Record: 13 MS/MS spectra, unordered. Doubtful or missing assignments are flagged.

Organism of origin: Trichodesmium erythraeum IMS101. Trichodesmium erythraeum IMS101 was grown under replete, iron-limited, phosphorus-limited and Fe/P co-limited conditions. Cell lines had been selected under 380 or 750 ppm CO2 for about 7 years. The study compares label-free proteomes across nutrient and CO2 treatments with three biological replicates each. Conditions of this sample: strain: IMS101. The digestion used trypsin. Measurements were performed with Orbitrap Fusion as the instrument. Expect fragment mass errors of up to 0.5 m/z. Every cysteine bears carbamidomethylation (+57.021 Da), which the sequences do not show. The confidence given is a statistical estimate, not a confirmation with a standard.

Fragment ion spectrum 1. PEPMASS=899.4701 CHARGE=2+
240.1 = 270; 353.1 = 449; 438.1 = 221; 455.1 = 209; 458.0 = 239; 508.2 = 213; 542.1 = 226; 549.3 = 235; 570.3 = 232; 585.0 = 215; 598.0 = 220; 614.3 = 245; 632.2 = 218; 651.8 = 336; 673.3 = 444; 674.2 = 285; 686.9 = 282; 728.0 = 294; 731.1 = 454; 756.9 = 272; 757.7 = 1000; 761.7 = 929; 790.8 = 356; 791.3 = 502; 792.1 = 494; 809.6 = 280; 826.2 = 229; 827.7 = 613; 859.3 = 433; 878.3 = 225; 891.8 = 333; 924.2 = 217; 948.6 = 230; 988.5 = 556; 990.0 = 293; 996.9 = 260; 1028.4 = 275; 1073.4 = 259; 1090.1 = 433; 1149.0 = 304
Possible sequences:
1. [Gln->pyro-Glu]-QQIITSATLQVQDNQK | 90%
Modified residues: cyclisation to pyroglutamate on the N-terminus | Monoisotopic mass: 1796.9268 Da | Error: -0.7 ppm | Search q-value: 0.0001
Marked peaks:
| m/z | ion |
|---|---|
| 731.1 | y6 |
| 353.1 | b3 |
| 859.3 | y7 |
| 240.1 | b2 |
| 1073.4 | y9 |
| 614.3 | y5-H2O |
| 549.3 | b5-H2O |
| 826.2 | b8 |
| 632.2 | y5 |

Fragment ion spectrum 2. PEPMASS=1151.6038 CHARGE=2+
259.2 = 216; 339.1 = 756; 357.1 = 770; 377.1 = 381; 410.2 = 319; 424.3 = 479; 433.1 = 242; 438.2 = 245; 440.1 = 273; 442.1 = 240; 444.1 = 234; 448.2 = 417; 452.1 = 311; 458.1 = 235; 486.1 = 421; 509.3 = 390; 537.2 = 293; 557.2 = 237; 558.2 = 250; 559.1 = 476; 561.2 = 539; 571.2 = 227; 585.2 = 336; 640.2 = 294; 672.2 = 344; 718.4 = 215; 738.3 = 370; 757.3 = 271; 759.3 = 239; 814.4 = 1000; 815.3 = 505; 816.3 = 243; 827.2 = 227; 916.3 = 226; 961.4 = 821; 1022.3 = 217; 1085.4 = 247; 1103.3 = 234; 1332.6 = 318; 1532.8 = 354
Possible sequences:
1. DVSPSATIAQEEIFGPVLAVMK | 90%
Modified residues: none | Monoisotopic mass: 2301.1926 Da | Error: +0.2 ppm | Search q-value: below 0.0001
Marked peaks:
| m/z | ion |
|---|---|
| 814.4 | y8 |
| 961.4 | y9 |
| 561.2 | y5 |
| 815.3 | y8 M+1 |
| 486.1 | b5 |
| 448.2 | y4 |
| 377.1 | y3 |
| 1332.6 | y12 |
| 640.2 | b7-H2O |
| 757.3 | y7 |
| 557.2 | b6 |
| 458.1 | a5 |

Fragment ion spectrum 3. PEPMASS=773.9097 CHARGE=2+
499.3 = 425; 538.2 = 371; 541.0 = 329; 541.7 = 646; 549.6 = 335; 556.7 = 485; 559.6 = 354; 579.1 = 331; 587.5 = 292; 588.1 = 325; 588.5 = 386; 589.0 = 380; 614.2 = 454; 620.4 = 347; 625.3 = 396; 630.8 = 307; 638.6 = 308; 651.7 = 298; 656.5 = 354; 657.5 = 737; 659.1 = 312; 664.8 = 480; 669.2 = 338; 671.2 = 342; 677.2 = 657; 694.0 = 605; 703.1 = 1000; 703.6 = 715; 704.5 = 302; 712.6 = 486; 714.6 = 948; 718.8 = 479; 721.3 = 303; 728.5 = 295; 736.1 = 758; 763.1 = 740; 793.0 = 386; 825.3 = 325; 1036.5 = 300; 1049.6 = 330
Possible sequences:
1. KPTIAPNDYETGIK | 60%
Marked peaks:
| m/z | ion |
|---|---|
| 825.3 | y7 |
| 1036.5 | y9 |

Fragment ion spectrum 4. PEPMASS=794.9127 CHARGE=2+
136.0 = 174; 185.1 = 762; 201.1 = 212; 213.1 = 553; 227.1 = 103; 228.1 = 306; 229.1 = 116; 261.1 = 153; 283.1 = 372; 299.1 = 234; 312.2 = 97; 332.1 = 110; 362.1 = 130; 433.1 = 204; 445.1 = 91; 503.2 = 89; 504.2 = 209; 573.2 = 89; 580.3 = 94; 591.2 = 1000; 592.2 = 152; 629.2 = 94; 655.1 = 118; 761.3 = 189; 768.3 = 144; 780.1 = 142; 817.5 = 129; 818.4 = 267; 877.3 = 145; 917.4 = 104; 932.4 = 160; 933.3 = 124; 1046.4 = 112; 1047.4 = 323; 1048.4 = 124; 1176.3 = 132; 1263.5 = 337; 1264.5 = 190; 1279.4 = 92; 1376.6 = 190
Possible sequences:
1. VILSEDNGGISAATNK | 99%
Modified residues: none | Monoisotopic mass: 1587.8104 Da | Error: +0.3 ppm | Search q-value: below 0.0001
Marked peaks:
| m/z | ion |
|---|---|
| 591.2 | y6 |
| 185.1 | a2 |
| 213.1 | b2 |
| 1263.5 | y13 |
| 1047.4 | y11 |
| 818.4 | y9 |
| 504.2 | y5 |
| 433.1 | y4 |
| 1376.6 | y14 |
| 1264.5 | y13 M+1 |
| 761.3 | y8 |
| 932.4 | y10 |
| 261.1 | y2 |
| 592.2 | y6 M+1 |
| 1176.3 | y12 |
| 362.1 | y3 |
| 1048.4 | y11 M+1 |
| 629.2 | a6 |
| 573.2 | y6-H2O |

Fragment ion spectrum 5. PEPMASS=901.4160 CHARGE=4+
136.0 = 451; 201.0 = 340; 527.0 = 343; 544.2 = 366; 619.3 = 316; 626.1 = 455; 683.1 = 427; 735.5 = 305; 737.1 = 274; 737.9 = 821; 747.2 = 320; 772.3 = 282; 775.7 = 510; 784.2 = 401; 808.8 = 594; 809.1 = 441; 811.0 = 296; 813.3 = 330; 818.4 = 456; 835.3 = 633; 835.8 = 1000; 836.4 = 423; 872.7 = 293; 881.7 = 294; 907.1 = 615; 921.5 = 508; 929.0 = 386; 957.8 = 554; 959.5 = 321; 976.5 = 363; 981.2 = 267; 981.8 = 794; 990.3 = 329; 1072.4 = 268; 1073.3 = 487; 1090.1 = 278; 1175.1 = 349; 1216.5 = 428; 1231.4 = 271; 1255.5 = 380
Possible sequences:
1. LIDGQVEAENFPGYSVITPPEDEDSQNSNFYK | 60%
Marked peaks:
| m/z | ion |
|---|---|
| 835.3 | y14++ |
| 626.1 | b6 |
| 136.0 | imm(Y) |
| 1216.5 | b11 |
| 527.0 | b5 |
| 811.0 | b15++ |
| 772.3 | y6 |
| 737.1 | b7-H2O |
| 1231.4 | y10 |

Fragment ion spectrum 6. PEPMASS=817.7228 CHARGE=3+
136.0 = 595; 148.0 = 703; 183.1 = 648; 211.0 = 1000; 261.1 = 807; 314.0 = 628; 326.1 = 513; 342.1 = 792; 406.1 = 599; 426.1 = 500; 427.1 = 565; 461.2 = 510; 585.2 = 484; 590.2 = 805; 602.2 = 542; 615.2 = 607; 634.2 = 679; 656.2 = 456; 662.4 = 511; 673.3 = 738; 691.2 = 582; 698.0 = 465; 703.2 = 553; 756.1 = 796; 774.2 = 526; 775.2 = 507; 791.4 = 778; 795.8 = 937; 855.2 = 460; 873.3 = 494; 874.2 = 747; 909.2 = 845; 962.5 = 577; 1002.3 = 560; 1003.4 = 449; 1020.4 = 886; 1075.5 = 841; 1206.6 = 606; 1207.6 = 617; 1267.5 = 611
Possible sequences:
1. TEETETTVEIAIVDEETSAAALE | 90%
Modified residues: none | Monoisotopic mass: 2450.1436 Da | Error: +1.2 ppm | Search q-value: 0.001
Marked peaks:
| m/z | ion |
|---|---|
| 1020.4 | b9 |
| 261.1 | y2 |
| 590.2 | b5 |
| 342.1 | b3-H2O |
| 791.4 | y8 |
| 673.3 | b6-H2O |
| 148.0 | y1 |
| 691.2 | b6 |
| 1002.3 | b9-H2O |
| 662.4 | y7 |
| 461.2 | b4 |
| 1003.4 | b9-H2O M+1 |

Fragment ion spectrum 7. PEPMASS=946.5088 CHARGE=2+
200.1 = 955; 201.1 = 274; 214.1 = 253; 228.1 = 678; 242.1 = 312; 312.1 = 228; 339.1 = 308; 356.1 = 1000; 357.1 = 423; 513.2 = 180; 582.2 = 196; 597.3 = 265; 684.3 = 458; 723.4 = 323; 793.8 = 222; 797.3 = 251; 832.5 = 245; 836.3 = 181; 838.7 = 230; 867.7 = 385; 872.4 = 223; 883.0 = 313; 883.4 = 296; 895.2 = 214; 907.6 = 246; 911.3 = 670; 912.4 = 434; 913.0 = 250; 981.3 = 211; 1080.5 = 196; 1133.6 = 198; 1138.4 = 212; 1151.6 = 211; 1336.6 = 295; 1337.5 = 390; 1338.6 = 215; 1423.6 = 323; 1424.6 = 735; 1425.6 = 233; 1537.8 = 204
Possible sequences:
1. NIQISPTNLNLSSSLYK | 99%
Modified residues: none | Monoisotopic mass: 1891.0051 Da | Error: -1.1 ppm | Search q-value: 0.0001
Marked peaks:
| m/z | ion |
|---|---|
| 356.1 | b3 |
| 200.1 | a2 |
| 228.1 | b2 |
| 911.3 | y8 |
| 684.3 | y6 |
| 912.4 | y8 M+1 |
| 1423.6 | y13 |
| 339.1 | b3-NH3 |
| 1336.6 | y12 |
| 597.3 | y5 |
| 797.3 | y7 |
| 1138.4 | y10 |
| 981.3 | b9 |
| 513.2 | y9++ |

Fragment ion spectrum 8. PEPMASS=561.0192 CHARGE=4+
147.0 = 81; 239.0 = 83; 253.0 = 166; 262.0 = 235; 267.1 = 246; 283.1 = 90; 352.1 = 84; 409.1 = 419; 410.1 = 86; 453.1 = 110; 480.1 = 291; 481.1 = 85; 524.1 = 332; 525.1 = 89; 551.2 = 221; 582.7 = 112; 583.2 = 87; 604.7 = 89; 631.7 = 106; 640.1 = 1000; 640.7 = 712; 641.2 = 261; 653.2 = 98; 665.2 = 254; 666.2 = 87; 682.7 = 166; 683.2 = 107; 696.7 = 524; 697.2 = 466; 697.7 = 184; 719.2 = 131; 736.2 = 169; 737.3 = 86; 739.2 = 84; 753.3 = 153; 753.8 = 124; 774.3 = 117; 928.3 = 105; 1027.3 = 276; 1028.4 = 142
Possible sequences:
1. HEEGAEQFVHDLIANAAFDK | 99%
Modified residues: none | Monoisotopic mass: 2240.0498 Da | Error: -0.9 ppm | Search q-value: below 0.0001
Marked peaks:
| m/z | ion |
|---|---|
| 640.1 | b11++ |
| 696.7 | b12++ |
| 409.1 | y3 |
| 524.1 | b5 |
| 480.1 | y4 |
| 1027.3 | b9 |
| 665.2 | y6 |
| 267.1 | b2 |
| 262.0 | y2 |
| 551.2 | y5 |
| 736.2 | y7 |
| 753.3 | b13++ |
| 1028.4 | b9 M+1 |
| 719.2 | y7-NH3 |
| 582.7 | b10++ |
| 453.1 | b4 |
| 631.7 | b11-NH3++ or b11-H2O++ |
| 928.3 | b8 |
| 653.2 | b6 |
| 525.1 | b5 M+1 |
| 666.2 | y6 M+1 |
| 737.3 | y7 M+1 |
| 410.1 | y3 M+1 |
| 481.1 | y4 M+1 |
| 239.0 | a2 |
| 147.0 | y1 |

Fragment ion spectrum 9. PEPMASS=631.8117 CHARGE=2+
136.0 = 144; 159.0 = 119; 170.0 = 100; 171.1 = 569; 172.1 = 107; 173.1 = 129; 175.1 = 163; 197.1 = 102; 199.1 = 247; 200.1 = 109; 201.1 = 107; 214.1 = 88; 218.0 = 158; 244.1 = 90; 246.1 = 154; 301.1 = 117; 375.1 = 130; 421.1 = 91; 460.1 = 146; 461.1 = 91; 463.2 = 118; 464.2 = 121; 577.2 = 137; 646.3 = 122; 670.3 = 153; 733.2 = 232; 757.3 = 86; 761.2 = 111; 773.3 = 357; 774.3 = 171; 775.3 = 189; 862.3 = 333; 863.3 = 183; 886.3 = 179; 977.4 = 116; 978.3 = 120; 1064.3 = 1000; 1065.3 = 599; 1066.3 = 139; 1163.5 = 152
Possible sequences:
1. VVSDESWWVR | 99%
Modified residues: none | Monoisotopic mass: 1261.6091 Da | Error: -0.2 ppm | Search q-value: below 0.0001
Marked peaks:
| m/z | ion |
|---|---|
| 1064.3 | y8 |
| 1065.3 | y8 M+1 |
| 171.1 | a2 |
| 862.3 | y6 |
| 199.1 | b2 |
| 733.2 | y5 |
| 863.3 | y6 M+1 |
| 175.1 | y1 |
| 1163.5 | y9 |
| 460.1 | y3 |
| 646.3 | y4 |
| 159.0 | imm(W) |
| 977.4 | y7 |

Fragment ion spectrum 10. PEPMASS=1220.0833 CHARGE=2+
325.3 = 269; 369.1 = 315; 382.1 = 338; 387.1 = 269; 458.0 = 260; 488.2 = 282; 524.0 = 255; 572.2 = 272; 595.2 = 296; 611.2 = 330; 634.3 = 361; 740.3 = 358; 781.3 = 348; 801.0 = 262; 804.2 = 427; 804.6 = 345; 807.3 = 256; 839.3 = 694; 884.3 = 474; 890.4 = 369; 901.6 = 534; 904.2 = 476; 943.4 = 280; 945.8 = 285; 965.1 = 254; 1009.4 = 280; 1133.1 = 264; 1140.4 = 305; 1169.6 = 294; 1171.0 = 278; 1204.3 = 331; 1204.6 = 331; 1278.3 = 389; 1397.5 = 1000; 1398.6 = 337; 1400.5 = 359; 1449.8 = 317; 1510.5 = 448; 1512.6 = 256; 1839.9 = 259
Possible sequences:
1. TQEQLNNTIGSLNTSGAMAAFDR | 90%
Modified residues: none | Monoisotopic mass: 2438.1496 Da | Error: +1.0 ppm | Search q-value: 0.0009
Marked peaks:
| m/z | ion |
|---|---|
| 1397.5 | y14 |
| 1510.5 | y15 |
| 781.3 | y7 |
| 1398.6 | y14 M+1 |
| 1140.4 | y11 |
| 1169.6 | y22++ or b11-NH3 |
| 1009.4 | y10-NH3 |
| 572.2 | a5 |
| 1839.9 | y18 |

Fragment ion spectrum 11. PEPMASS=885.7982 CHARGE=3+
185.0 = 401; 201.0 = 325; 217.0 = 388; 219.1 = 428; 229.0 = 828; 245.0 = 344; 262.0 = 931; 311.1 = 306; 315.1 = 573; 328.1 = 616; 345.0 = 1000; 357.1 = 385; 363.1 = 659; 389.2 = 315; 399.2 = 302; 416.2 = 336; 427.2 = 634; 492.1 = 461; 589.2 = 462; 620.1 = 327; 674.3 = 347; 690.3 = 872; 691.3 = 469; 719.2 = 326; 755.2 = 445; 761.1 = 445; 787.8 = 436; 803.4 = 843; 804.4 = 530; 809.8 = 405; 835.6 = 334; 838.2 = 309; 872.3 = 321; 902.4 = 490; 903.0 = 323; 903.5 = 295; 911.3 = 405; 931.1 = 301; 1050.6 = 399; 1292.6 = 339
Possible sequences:
1. FNTVVNNVVFNDDQFVITSLNKK | 90%
Modified residues: none | Monoisotopic mass: 2654.3704 Da | Error: +0.9 ppm | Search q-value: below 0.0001
Marked peaks:
| m/z | ion |
|---|---|
| 345.0 | b3-H2O |
| 262.0 | b2 |
| 690.3 | y6 |
| 803.4 | y7 |
| 363.1 | b3 |
| 804.4 | y7 M+1 |
| 902.4 | y8 |
| 691.3 | y6 M+1 |
| 589.2 | y5 |
| 761.1 | y13++ |
| 245.0 | b2-NH3 |
| 1292.6 | y11 |
| 389.2 | y3 |

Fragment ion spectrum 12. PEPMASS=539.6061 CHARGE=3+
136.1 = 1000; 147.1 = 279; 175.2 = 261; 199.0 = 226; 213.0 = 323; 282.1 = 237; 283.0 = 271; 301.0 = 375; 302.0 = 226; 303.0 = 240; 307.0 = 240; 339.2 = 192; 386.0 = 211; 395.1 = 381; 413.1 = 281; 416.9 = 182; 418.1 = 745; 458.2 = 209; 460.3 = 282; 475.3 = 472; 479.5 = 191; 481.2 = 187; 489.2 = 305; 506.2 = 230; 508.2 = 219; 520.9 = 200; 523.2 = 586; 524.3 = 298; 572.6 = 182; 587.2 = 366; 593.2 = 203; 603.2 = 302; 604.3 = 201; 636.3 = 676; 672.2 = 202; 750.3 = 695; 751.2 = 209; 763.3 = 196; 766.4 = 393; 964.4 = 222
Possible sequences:
1. HQEQLNTYQSQLK | 99%
Modified residues: none | Monoisotopic mass: 1615.7954 Da | Error: +0.6 ppm | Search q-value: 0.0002
Marked peaks:
| m/z | ion |
|---|---|
| 136.1 | imm(Y) |
| 750.3 | b6 |
| 636.3 | b5 |
| 523.2 | b4 |
| 475.3 | y4 |
| 766.4 | y6 |
| 395.1 | b3 |
| 603.2 | y5 |
| 147.1 | y1 |
| 506.2 | b4-NH3 |
| 964.4 | y8-NH3 |
| 508.2 | b8++ |
| 458.2 | y4-NH3 |
| 751.2 | b6 M+1 |

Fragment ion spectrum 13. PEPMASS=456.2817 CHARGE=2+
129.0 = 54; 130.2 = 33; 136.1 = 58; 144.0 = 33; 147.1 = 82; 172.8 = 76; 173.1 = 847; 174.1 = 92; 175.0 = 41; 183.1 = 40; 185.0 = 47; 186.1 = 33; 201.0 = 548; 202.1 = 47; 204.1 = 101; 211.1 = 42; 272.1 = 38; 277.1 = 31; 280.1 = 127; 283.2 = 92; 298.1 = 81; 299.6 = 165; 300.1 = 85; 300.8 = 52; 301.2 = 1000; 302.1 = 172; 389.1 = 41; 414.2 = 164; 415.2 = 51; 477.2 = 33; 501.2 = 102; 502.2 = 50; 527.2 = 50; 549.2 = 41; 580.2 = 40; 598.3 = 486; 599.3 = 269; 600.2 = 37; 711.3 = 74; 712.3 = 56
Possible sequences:
1. SLLPSLPGK | 99%
Modified residues: none | Monoisotopic mass: 910.5488 Da | Error: +0.1 ppm | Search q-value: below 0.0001
Marked peaks:
| m/z | ion |
|---|---|
| 301.2 | y3 |
| 173.1 | a2 |
| 201.0 | b2 |
| 598.3 | y6 |
| 299.6 | y6++ |
| 414.2 | y4 |
| 501.2 | y5 |
| 204.1 | y2 |
| 283.2 | y3-H2O |
| 147.1 | y1 |
| 711.3 | y7 |
| 129.0 | y1-H2O |
| 415.2 | y4 M+1 |
| 580.2 | y6-H2O |
| 183.1 | b2-H2O |